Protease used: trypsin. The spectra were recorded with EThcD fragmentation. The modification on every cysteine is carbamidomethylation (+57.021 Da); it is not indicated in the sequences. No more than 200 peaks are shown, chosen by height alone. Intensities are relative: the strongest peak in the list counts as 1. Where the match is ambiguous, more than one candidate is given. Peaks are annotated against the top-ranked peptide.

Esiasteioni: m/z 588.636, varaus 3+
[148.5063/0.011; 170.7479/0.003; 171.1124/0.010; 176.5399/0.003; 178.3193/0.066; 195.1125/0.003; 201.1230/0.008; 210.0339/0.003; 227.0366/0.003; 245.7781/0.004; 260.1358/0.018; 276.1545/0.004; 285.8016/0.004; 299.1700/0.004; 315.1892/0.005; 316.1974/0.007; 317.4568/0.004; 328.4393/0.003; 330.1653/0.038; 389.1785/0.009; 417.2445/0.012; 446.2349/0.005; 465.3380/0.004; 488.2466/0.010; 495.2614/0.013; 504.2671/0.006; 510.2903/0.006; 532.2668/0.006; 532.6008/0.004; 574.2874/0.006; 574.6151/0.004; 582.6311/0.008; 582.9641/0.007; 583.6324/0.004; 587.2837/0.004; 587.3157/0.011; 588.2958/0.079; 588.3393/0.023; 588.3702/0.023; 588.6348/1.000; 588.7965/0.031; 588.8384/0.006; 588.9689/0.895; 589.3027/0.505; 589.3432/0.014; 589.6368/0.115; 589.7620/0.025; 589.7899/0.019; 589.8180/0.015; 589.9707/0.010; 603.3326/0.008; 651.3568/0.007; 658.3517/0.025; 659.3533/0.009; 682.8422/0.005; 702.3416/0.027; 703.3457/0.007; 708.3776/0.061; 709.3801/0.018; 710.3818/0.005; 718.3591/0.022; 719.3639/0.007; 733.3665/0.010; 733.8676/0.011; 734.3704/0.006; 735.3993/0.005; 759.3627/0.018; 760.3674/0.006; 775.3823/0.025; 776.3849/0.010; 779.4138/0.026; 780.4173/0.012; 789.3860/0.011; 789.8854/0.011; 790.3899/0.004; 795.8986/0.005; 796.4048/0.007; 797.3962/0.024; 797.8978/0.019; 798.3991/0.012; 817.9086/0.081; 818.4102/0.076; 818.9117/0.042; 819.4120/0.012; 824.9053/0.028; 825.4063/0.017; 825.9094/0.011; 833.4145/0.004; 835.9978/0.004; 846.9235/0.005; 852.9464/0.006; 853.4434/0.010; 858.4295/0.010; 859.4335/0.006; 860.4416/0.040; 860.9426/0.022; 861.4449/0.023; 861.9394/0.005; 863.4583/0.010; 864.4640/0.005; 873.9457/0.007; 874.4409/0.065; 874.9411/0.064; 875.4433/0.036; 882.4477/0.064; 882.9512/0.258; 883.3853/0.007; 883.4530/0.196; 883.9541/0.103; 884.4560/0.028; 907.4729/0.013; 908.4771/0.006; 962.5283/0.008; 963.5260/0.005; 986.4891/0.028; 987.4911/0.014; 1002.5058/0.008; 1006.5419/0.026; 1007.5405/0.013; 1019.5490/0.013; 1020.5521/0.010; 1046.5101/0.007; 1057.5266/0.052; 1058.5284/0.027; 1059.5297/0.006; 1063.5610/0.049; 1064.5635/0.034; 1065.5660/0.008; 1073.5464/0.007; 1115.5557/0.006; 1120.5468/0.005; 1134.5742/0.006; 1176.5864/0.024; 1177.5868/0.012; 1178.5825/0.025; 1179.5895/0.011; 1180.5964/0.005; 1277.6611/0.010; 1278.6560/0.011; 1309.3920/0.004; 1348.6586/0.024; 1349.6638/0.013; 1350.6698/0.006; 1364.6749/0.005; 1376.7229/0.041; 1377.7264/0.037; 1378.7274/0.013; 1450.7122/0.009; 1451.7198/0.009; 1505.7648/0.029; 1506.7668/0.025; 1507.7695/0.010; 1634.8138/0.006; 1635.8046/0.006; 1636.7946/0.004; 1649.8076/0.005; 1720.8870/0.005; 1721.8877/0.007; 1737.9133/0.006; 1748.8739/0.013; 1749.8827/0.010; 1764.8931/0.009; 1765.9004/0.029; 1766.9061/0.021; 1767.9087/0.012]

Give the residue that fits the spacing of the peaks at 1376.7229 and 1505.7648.
The observed gap, 129.0419, agrees with the residue mass of glutamate (E), 129.0426.

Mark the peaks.
  276.1545 y2
  504.2671 y4
  603.3326 y5
  718.3591 y6
  775.3823 y7
  1002.5058 y9
  1073.5464 y10
  1364.6749 y13
  682.8422 y13++
  733.3665 y14++
  797.3962 y15++
  260.1358 z2
  389.1785 z3
  488.2466 z4
  702.3416 z6
  759.3627 z7
  986.4891 z9
  1057.5266 z10
  1348.6586 z13
  789.3860 z15++
  824.9053 z16++
  171.1124 b2
  299.1700 b3
  495.2614 b10++
  316.1974 c3
  417.2445 c4
  651.3568 c6
  708.3776 c7
  779.4138 c8
  907.4729 c9
  1006.5419 c10
  1063.5610 c11
  1178.5825 c12
  1277.6611 c13
  1376.7229 c14
  1505.7648 c15
  1634.8138 c16
  817.9086 c16++
  703.3457 z6+H
  760.3674 z7+H
  859.4335 z8+H
  987.4911 z9+H
  1058.5284 z10+H
  1115.5557 z11+H
  1349.6638 z13+H
  1450.7122 z14+H
  1649.8076 z16+H
  315.1892 c3-H
  1177.5868 c12-H
  582.6311 precursor-H2O+++
  588.6348 precursor+++
  882.4477 precursor++
  582.9641 precursor-H2O+++ 13C
  588.9689 precursor+++ 13C
  589.3027 precursor+++ 13C2
  589.6368 precursor+++ 13C3
  709.3801 c7 13C
  710.3818 c7 13C2
  719.3639 y6 13C
  733.8676 y14++ 13C
  734.3704 y14++ 13C2
  776.3849 y7 13C
  780.4173 c8 13C
  789.8854 z15++ 13C
  790.3899 z15++ 13C2
  797.8978 y15++ 13C
  798.3991 y15++ 13C2
  818.4102 c16++ 13C
  818.9117 c16++ 13C2
  819.4120 c16++ 13C3
  825.4063 z16++ 13C
  825.9094 z16++ 13C2
  908.4771 c9 13C
  1007.5405 c10 13C
  1059.5297 z10+H 13C
  1064.5635 c11 13C
  1065.5660 c11 13C2
  1179.5895 c12 13C
  1180.5964 c12 13C2
  1278.6560 c13 13C
  1350.6698 z13+H 13C
  1377.7264 c14 13C
  1378.7274 c14 13C2
  1451.7198 z14+H 13C
  1506.7668 c15 13C
  1507.7695 c15 13C2
  1635.8046 c16 13C
  1636.7946 c16 13C2

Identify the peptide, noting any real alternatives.
VAQTHPGAQVGDVVEEK (near certain)